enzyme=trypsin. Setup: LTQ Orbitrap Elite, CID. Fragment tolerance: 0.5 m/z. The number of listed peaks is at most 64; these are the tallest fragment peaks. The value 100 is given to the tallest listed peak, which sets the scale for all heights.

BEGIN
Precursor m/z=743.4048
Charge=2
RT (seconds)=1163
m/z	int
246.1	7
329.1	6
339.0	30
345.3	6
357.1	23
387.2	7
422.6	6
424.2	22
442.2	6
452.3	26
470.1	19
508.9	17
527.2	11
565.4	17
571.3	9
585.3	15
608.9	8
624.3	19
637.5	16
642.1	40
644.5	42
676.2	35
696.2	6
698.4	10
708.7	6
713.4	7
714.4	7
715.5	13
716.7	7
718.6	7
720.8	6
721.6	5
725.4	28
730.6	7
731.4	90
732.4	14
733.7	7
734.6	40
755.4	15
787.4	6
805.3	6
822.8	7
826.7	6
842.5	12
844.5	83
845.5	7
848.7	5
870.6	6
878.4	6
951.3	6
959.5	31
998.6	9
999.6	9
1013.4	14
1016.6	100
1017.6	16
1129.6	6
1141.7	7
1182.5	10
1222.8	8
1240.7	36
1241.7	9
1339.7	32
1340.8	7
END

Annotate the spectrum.
246.1 (y2+), 345.3 (y3+), 644.5 (y6+), 731.4 (y7+), 844.5 (y8+), 959.5 (y9+), 1016.6 (y10+), 508.9 (y10++), 1129.6 (y11+), 565.4 (y11++), 608.9 (y12++), 637.5 (y13++), 357.1 (b4+), 470.1 (b5+), 527.2 (b6+), 755.4 (b8+), 842.5 (b9+), 1013.4 (b11+), 1141.7 (b12+), 571.3 (b12++), 1240.7 (b13+), 1339.7 (b14+), 713.4 (y7-H2O+), 714.4 (y7-NH3+), 998.6 (y10-H2O+), 339.0 (b4-H2O+), 452.3 (b5-H2O+), 624.3 (b7-H2O+), 329.1 (a4+), 442.2 (a5+), 734.6 (prec-H2O++), 732.4 (y7+ 13C), 845.5 (y8+ 13C), 1017.6 (y10+ 13C), 1241.7 (b13+ 13C), 1340.8 (b14+ 13C)

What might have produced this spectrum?
  (pyro)-QTGSLGDISGNKVVK 99%

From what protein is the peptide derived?
Large ribosomal subunit protein uL3 (rplC, Q4AAE0, Mesomycoplasma hyopneumoniae), residues 143 to 157.